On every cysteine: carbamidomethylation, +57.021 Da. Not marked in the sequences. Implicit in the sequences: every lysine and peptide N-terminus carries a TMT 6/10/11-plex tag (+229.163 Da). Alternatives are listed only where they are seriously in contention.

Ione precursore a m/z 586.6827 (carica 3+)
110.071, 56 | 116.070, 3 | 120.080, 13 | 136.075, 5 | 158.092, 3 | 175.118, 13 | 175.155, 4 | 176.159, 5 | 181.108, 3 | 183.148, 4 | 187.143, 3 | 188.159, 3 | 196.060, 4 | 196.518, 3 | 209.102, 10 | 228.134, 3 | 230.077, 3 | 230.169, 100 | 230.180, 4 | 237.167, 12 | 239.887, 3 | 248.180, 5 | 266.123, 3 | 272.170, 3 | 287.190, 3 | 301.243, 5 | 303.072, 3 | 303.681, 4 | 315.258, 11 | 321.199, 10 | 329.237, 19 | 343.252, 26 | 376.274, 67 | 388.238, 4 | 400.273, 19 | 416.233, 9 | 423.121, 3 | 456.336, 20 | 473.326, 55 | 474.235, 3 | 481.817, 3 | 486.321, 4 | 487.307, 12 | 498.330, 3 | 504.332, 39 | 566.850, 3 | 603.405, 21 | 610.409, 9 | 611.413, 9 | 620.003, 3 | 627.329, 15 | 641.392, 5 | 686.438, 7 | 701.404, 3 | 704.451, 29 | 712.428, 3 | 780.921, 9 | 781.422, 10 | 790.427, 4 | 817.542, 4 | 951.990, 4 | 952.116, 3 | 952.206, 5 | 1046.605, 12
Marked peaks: y1 +K = 376.274; y2 +Q = 504.332; y3 +H = 641.392; y3²⁺ = 321.199; y4 +A = 712.428; b1 +I = 343.252; b2 +I = 456.336; b3 +F = 603.405; b4 +T = 704.451; b5 +I = 817.542; b7 +ND = 1046.605; y2-H2O = 486.321; y2-NH3 = 487.307; b4-H2O = 686.438; a1 = 315.258; int(AH-CO) = 181.108; int(AH) = 209.102; int(IN) = 228.134; int(ND) = 230.077; int(HQ) = 266.123; immonium H = 110.071; immonium F = 120.080; whole tag = 230.169
What it could be: {"IIFTINDAHQK": "99%"}
Precursor mass error: +1.2 ppm
Share of listed intensity explained: 62%
Measured neutral mass: 1757.026 Da
Residues whose order the peaks leave open: N6-D7

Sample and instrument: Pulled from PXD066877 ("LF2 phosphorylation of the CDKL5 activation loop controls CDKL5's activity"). Organism of origin: Chlamydomonas reinhardtii. Sample conditions: method: TMT 6-plex, Q Exactive Plus. Digestion enzyme: trypsin. These are HCD spectra.